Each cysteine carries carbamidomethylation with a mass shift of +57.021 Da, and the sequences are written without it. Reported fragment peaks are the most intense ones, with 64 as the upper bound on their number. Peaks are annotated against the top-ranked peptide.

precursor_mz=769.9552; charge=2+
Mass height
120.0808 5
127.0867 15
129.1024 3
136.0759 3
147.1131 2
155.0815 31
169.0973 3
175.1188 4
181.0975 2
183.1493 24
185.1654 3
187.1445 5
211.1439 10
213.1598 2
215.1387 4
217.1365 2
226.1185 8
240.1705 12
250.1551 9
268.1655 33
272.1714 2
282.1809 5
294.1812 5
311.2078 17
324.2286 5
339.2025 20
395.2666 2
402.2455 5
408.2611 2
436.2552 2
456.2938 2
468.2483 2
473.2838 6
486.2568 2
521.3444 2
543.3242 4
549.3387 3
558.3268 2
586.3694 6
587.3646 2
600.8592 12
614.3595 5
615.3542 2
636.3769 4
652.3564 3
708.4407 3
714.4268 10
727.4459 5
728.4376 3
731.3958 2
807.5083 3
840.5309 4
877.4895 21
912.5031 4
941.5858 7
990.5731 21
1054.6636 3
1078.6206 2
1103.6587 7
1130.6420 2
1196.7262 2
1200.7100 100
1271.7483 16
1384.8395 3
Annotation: 175.1188 = y(1) +R, 402.2455 = y(4) +GGL, 473.2838 = y(5) +A, 586.3694 = y(6) +L, 714.4268 = y(7) +Q, 877.4895 = y(8) +Y, 990.5731 = y(9) +L, 1103.6587 = y(10) +I, 1200.7100 = y(11) +P, 600.8592 = y(11)^2, 1271.7483 = y(12) +A, 636.3769 = y(12)^2, 1384.8395 = y(13) +I, 155.0815 = b(2) +GP, 268.1655 = b(3) +I, 339.2025 = b(4) +A, 436.2552 = b(5) +P, 549.3387 = b(6) +I, 250.1551 = b(3)-H2O, 127.0867 = a(2), 240.1705 = a(3), 311.2078 = a(4), 408.2611 = a(5), 521.3444 = a(6), 169.0973 = int(AP), 183.1493 = int(PI-CO), 211.1439 = int(PI), 282.1809 = int(PIA), 324.2286 = int(PIL), 395.2666 = int(IAPI), 615.3542 = int(PILYQ), 728.4376 = int(PILYQL), 136.0759 = imm(Y)
Best match: GPIAPILYQLAGGLR [very strong, 99%]
Modifications: none
Bond coverage: 11 of 14
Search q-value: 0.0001
Residues whose order the peaks leave open: G1-P2, G12-L14

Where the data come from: The analysed material came from Methylocystis hydrogenophila. Conditions of this sample: strain: SC2; material: cells. Enzyme: trypsin. The mass spectrometer used for acquisition was Q Exactive.